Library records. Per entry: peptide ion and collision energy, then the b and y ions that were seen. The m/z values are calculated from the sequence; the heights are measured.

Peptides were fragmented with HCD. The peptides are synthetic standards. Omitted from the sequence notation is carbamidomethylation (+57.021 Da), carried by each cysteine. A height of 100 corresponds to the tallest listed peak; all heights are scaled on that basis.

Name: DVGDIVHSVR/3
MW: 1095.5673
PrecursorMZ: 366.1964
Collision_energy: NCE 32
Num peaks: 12
175.119 45 y1
215.103 7 b2
249.643 38 y4 2+
274.187 9 y2
299.177 16 y5 2+
355.719 5 y6 2+
361.219 48 y3
413.233 4 y7 2+
441.743 7 y8 2+
498.278 100 y4
597.347 59 y5
710.431 7 y6

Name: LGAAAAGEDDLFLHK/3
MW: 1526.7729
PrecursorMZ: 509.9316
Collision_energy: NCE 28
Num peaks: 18
147.113 32 y1
171.113 53 b2
242.150 30 b3
284.172 20 y2
313.187 13 b4
397.256 10 y3
537.267 43 y9 2+
544.324 19 y4
572.785 61 y10 2+
608.304 73 y11 2+
643.822 53 y12 2+
679.341 38 y13 2+
707.852 100 y14 2+
772.435 10 y6
871.379 10 b10
887.462 24 y7
1073.526 46 y9
1144.563 27 y10

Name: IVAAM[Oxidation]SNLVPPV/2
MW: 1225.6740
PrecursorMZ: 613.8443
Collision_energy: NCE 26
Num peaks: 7
215.139 18 y2
284.197 1 b3
312.192 100 y3
502.269 1 b5
703.344 8 b7
816.428 15 b8
915.497 16 b9

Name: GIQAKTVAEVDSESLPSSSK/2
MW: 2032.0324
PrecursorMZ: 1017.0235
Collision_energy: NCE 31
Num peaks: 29
147.113 1 y1
171.113 7 b2
234.145 4 y2
299.171 46 b3
321.177 6 y3
370.208 30 b4
408.209 5 y4
498.303 9 b5
505.262 100 y5
599.351 17 b6
618.346 7 y6
698.420 12 b7
705.378 13 y7
769.457 10 b8
832.423 12 y16 2+
834.420 2 y8
867.941 9 y17 2+
898.499 6 b9
921.452 16 y9
931.971 8 y18 2+
997.568 8 b10
1036.479 15 y10
1112.595 6 b11
1135.548 13 y11
1264.590 17 y12
1335.627 31 y13
1434.696 15 y14
1528.785 6 b15
1535.744 22 y15

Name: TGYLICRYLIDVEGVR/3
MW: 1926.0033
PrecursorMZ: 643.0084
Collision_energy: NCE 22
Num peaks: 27
159.076 10 b2
322.140 47 b3
331.209 16 y3
394.219 12 y7 2+
432.723 3 b7 2+
435.224 24 b4
460.251 27 y4
514.255 28 b8 2+
548.308 11 b5
559.320 20 y5
570.797 50 b9 2+
610.343 8 y10 2+
627.339 24 b10 2+
674.347 74 y6
684.853 27 b11 2+
690.359 71 y11 2+
734.387 6 b12 2+
746.901 100 y12 2+
787.431 62 y7
798.908 2 b13 2+
803.443 71 y13 2+
884.974 31 y14 2+
900.515 8 y8
913.485 12 y15 2+
1027.503 11 b8
1140.587 16 b9
1253.671 3 b10

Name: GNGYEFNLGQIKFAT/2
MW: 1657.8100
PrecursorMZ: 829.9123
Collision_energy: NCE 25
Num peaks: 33
120.066 8 y1
172.072 15 b2
191.103 13 y2
229.093 23 b3
338.171 23 y3
392.156 15 b4
466.266 100 y4
521.199 12 b5
569.816 1 y10 2+
579.350 33 y5
634.338 1 y11 2+
661.330 3 b12 2+
668.267 10 b6
707.409 9 y6
715.869 4 y12 2+
734.865 17 b13 2+
744.380 8 y13 2+
764.430 63 y7
770.383 38 b14 2+
782.310 6 b7
877.514 18 y8
895.394 14 b8
952.416 3 b9
991.557 26 y9
1080.474 8 b10
1138.625 32 y10
1193.559 19 b11
1267.668 24 y11
1321.654 8 b12
1430.731 3 y12
1468.722 4 b13
1487.753 4 y13
1539.759 1 b14

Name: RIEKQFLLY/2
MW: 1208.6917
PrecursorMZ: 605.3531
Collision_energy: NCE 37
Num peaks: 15
182.081 44 y1
264.169 3 b4 2+
270.192 18 b2
295.165 50 y2
328.198 20 b5 2+
399.235 100 b3
401.732 54 b6 2+
458.274 30 b7 2+
514.816 5 b8 2+
527.330 84 b4
655.389 88 b5
683.376 4 y5
802.457 60 b6
915.541 62 b7
1028.625 6 b8

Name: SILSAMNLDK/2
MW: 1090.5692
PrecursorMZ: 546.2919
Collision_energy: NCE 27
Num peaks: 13
147.113 4 y1
201.123 79 b2
262.140 4 y2
314.207 9 b3
375.224 3 y3
401.239 2 b4
446.234 10 y8 2+
489.267 7 y4
603.317 1 b6
620.307 13 y5
691.344 23 y6
778.376 68 y7
891.460 100 y8

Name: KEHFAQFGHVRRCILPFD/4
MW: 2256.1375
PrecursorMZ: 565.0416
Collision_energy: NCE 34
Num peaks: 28
134.045 100 y1
198.106 3 b3 2+
258.145 12 b2
271.640 13 b4 2+
281.113 15 y2
307.158 25 b5 2+
371.188 9 b6 2+
378.166 39 y3
395.204 47 b3
473.233 3 b8 2+
542.272 18 b4
551.944 4 b13 3+
588.321 3 y9 2+
589.639 15 b14 3+
613.309 17 b5
621.654 47 y15 3+
627.334 85 b15 3+
656.851 6 y10 2+
659.684 12 b16 3+
667.341 12 y16 3+
685.362 35 y11 2+
708.707 18 b17 3+
741.368 5 b6
758.896 59 y12 2+
822.925 30 y13 2+
858.444 21 y14 2+
920.466 6 y7
931.978 9 y15 2+

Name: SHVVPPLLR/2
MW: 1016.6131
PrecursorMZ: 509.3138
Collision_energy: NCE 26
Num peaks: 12
175.119 8 y1
225.098 100 b2
288.203 1 y2
324.167 85 b3
423.235 41 b4
465.798 12 y8 2+
498.340 2 y4
520.288 3 b5
595.393 88 y5
617.341 5 b6
694.461 49 y6
793.529 57 y7